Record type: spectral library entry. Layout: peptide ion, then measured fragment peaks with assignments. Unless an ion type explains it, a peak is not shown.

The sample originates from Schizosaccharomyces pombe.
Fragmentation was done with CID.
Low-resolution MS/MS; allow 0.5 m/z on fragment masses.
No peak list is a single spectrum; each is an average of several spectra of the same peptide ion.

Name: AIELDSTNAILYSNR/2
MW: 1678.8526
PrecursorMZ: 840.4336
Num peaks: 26
376.3 404 y3
539.3 880 y4
542.3 77 b5
652.3 999 y5
712.4 68 b7-H2O
730.5 99 b7
739.5 65 y13-H2O++
748.5 90 y13++ or y6-NH3
765.4 293 y6
805.1 222 y14++
915.5 191 b9
950.5 191 y8
1010.4 127 b10-H2O
1011.5 135 b10-NH3
1028.3 492 b10
1051.6 111 y9
1123.5 108 b11-H2O
1138.5 187 y10
1141.4 556 b11
1142.5 62 b11 13C
1253.6 169 y11
1286.6 118 b12-H2O
1304.4 542 b12
1305.4 86 b12 13C
1366.7 69 y12
1391.6 134 b13
Confidence: very strong, 99%

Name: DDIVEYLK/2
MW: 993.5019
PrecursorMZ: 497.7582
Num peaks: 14
231.1 119 b2
344.2 217 b3
383.1 97 y6++
423.3 98 y3
425.2 67 b4-H2O
443.3 108 b4
488.5 456 precursor-H2O++
552.2 427 y4
572.2 63 b5
651.4 999 y5
652.5 68 y5 13C
717.4 85 b6-H2O
764.4 465 y6
830.3 67 b7-H2O
Confidence: very strong, 98%

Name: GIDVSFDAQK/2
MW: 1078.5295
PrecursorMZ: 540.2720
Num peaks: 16
275.3 62 y2
286.3 140 b3
357.2 166 a4
385.1 251 b4
461.4 138 y4
472.2 156 b5
531.1 602 precursor-H2O++
608.4 376 y5
619.4 69 b6
678.4 69 y6-NH3
695.3 999 y6
696.2 97 y6 13C
787.3 53 b8-H2O
794.3 189 y7
909.4 409 y8
933.4 164 b9
Confidence: very strong, 99%

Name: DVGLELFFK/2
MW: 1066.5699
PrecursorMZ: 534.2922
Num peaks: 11
187.1 124 a2
215.0 117 b2
385.3 92 b4
476.9 50 y8++
525.6 145 precursor-H2O++
554.4 78 y4
683.4 194 y5
774.4 81 b7
853.5 999 y7
854.4 142 y7 13C
921.5 64 b8
Confidence: very strong, 99%

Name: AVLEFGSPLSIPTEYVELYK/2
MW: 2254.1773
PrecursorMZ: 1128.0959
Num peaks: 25
686.3 107 b7-H2O
704.3 162 b7
814.3 125 y6
886.4 195 a9
914.4 132 b9
922.1 88 y16++
983.4 106 b10-H2O
1001.4 163 b10
1002.6 83 b10 13C
1043.1 74 y18++
1096.5 775 b11-H2O
1097.5 289 b11-H2O 13C
1114.5 353 b11
1115.3 111 b11 13C
1141.6 224 y9
1142.5 99 y9 13C
1254.5 321 y10
1255.5 124 y10 13C
1341.6 256 y11
1342.5 139 y11 13C
1423.8 74 b14-H2O
1551.7 999 y13
1552.8 581 y13 13C
1695.7 174 y15
1696.6 158 y15 13C
Confidence: very strong, 99%